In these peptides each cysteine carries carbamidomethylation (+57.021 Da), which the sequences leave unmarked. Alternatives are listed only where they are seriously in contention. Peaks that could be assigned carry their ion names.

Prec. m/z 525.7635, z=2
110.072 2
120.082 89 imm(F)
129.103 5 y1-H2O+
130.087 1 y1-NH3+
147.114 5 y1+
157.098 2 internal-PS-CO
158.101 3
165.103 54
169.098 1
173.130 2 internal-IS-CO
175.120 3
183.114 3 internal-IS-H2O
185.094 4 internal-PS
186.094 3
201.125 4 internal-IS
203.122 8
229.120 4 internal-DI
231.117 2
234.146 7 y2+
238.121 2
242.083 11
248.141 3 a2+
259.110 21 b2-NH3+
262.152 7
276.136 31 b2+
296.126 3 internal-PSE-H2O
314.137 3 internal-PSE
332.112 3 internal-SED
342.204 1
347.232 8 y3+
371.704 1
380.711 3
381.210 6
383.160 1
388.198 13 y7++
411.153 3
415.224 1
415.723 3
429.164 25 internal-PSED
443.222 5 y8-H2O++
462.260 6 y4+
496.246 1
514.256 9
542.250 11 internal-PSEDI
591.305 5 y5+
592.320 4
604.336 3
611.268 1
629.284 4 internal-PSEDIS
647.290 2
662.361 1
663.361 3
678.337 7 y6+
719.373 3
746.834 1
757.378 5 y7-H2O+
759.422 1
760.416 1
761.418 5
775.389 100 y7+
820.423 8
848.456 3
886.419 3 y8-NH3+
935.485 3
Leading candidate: FQPSEDISK [almost certain, 99%]
Modifications: none
Molecular formula: C46H71N11O17
Calculated monoisotopic mass: 1049.5029 Da
Mass error: +9.0 ppm
From protein: Protocadherin beta-16 (PCDHB16, Q9NRJ7)
Protein's organism: Homo sapiens
Observed mass: 1049.512 Da
Order taken from the database: F1-Q2

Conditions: The sample was obtained from Homo sapiens. The method of fragmentation was HCD.